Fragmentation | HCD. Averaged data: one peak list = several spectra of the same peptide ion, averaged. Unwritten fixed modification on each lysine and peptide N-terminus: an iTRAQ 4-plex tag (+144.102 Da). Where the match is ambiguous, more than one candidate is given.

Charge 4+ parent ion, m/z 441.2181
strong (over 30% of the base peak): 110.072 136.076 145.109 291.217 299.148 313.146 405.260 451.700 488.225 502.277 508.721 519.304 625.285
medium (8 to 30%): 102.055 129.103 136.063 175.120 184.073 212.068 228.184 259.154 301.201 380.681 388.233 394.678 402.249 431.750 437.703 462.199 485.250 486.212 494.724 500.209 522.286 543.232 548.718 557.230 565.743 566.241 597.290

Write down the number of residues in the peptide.
Residue count: 12.

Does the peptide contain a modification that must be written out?
No.

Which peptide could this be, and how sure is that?
NNDHYNNNLNNK, probability 0.99

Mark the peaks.
y1 at 291.217, y2 at 405.260, y3 at 519.304, b1 at 259.154, b3 at 488.225, b4 at 625.285, b4++ at 313.146, b5++ at 394.678, b6++ at 451.700, b7++ at 508.721, b8++ at 565.743, y2-NH3 at 388.233, y3-NH3 at 502.277, b7-NH3++ at 500.209, b8-NH3++ at 557.230, a4 at 597.290, Imm-H at 110.072, Imm-Y at 136.076, cleaved tag at 145.109, b8++ isotope at 566.241

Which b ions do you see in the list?
b1, b3, b4, b5, b6, b7 and b8.

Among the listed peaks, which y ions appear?
y1, y2 and y3.

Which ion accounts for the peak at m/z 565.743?
The peak at m/z 565.743 is b8++: the first 8 residues (NNDHYNNN), charge 2+.